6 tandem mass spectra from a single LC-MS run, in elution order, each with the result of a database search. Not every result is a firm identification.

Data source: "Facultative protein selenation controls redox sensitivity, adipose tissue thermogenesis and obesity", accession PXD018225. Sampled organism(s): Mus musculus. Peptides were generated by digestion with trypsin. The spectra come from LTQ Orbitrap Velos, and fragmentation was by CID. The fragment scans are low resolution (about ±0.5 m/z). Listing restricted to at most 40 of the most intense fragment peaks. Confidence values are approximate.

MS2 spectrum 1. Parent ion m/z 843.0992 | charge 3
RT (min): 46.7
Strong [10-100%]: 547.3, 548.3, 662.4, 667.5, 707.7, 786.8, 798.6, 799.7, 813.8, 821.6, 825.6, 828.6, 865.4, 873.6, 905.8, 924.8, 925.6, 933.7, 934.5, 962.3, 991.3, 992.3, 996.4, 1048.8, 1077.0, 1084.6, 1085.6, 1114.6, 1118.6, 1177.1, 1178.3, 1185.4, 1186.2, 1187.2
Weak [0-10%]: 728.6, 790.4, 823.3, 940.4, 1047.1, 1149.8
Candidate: (tmt)-AMN(deam)DQGK(tmt)EVTEFC(nem)NK(tmt)
Match probability: 95%
Close rivals: none in contention
Monoisotopic mass: 2526.2703 Da; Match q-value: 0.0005; Organism: Mus musculus
Identified fragments: 991.3 y12(2+); 933.7 y11(2+); 547.3 b3; 662.4 b4 or y8(2+); 1048.8 y13(2+); 667.5 b8(2+); 865.4 y4; 548.3 b3 13C; 1077.0 b14(2+); 905.8 b12(2+); 790.4 b5

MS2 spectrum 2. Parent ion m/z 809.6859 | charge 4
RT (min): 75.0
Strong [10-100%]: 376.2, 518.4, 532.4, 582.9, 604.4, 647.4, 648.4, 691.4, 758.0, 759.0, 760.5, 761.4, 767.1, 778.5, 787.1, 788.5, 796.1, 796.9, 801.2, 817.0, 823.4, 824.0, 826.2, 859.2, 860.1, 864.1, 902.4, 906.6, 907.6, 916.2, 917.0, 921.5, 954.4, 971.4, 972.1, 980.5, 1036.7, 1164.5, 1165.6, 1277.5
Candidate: (tmt)-VQFSSQEELQNALQQEHHIIDGVK(tmt)
Match probability: 99%
Close rivals: none in contention
Monoisotopic mass: 3234.7039 Da; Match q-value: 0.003; Organism: Mus musculus
Identified fragments: 916.2 y14(2+); 760.5 y5; 796.1 b12(2+); 902.4 b21(3+); 864.1 b20(3+); 859.2 y13(2+); 532.4 y3; 788.5 b18(3+); 647.4 y4; 1164.5 b8; 826.2 b19(3+); 691.4 b4; 1036.7 y16(2+); 778.5 b5; 767.1 y11(2+); 1165.6 b8 13C; 906.6 b6; 787.1 b12-H2O(2+); 823.4 y12(2+); 917.0 b14(2+); 921.5 b22(3+) or y22-H2O(3+); 604.4 b3; 376.2 y1; 954.4 b23(3+); 1277.5 b9; 582.9 b8(2+)

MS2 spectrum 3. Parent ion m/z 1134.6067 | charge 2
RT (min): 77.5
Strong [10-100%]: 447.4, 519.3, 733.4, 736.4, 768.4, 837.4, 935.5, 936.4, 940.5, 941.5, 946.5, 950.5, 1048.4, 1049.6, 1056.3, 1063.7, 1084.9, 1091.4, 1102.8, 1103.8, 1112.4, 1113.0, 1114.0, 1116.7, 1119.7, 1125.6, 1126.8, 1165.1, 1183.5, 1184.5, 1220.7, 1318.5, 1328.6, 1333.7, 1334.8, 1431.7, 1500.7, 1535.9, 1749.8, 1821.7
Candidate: (tmt)-SSDLTSDLGNVLTSSN(deam)AK(tmt)
Match probability: 99%
Close rivals: none in contention
Monoisotopic mass: 2267.1898 Da; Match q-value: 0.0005; Organism: Mus musculus
Identified fragments: 935.5 b7; 1333.7 y11; 447.4 y2; 519.3 b3; 1821.7 b16; 1125.6 prec-H2O(2+); 950.5 y7; 1318.5 b11; 1220.7 y10; 1431.7 b12; 1535.9 y13; 1749.8 y15; 768.4 y13(2+); 1048.4 b8; 837.4 y6; 936.4 b7 13C; 736.4 y5; 1334.8 y11 13C; 733.4 b5

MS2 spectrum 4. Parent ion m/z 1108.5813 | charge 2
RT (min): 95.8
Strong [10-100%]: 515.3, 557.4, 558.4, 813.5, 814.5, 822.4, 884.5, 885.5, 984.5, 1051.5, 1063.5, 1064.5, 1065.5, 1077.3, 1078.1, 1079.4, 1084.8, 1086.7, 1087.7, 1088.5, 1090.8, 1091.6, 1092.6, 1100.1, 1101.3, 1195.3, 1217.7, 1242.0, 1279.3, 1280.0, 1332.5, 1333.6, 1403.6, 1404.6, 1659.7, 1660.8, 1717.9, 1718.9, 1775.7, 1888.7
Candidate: (tmt)-VLDASGC(nem)SMLAPLQTGAAR via the M+1 peak
Match probability: 60%
Close rivals: (tmt)-NEDLLQESSRPGQGTTVR, 10%
Identified fragments (top candidate): 1087.7 b8; 557.4 b3; 813.5 y8; 884.5 y9

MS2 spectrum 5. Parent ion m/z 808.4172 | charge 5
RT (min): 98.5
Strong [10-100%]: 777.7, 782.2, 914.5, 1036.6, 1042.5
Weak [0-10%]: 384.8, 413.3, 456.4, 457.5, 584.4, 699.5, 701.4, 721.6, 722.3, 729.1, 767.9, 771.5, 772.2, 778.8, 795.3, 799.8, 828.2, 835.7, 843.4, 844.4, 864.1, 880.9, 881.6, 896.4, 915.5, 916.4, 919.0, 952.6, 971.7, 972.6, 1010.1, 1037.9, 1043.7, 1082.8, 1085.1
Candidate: (tmt)-LLQDSGAPDGTLNIIHGQHDAVN(deam)FIC(nem)DHPDIK(tmt)
Match probability: 75%
Close rivals: (tmt)-LLQDSGAPDGTLNIIHGQ(deam)HDAVNFIC(nem)DHPDIK(tmt), 10%; (tmt)-LLQDSGAPDGTLN(deam)IIHGQHDAVNFIC(nem)DHPDIK(tmt), 5%
Organism: Mus musculus
Identified fragments (top candidate): 1042.5 y25(3+); 914.5 b7; 1036.6 y25-H2O(3+) or y25-NH3(3+); 971.7 y23(3+); 915.5 b7 13C; 843.4 b6; 1010.1 y24(3+); 919.0 y21(3+); 844.4 b6 13C; 1085.1 y27(3+); 456.4 b2; 952.6 y22(3+); 721.6 y9(2+); 699.5 b4

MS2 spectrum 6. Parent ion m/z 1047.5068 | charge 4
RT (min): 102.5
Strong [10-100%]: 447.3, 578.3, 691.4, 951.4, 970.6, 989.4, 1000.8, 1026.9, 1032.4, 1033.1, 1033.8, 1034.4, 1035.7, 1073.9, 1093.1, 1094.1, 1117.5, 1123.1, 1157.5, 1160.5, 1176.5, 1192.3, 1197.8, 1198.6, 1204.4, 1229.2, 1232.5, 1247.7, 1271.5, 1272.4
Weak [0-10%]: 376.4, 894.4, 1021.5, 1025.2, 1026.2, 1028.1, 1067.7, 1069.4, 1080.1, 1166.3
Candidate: (tmt)-C(nem)WSSDTYNPVPGVMHGVPSSNNYQGGFGTTLMAK(tmt) via the M+1 peak
Match probability: 50%
Close rivals: none in contention
Identified fragments: 1093.1 b17(2+); 578.3 y3; 1034.4 b6; 691.4 y4; 447.3 y2; 376.4 y1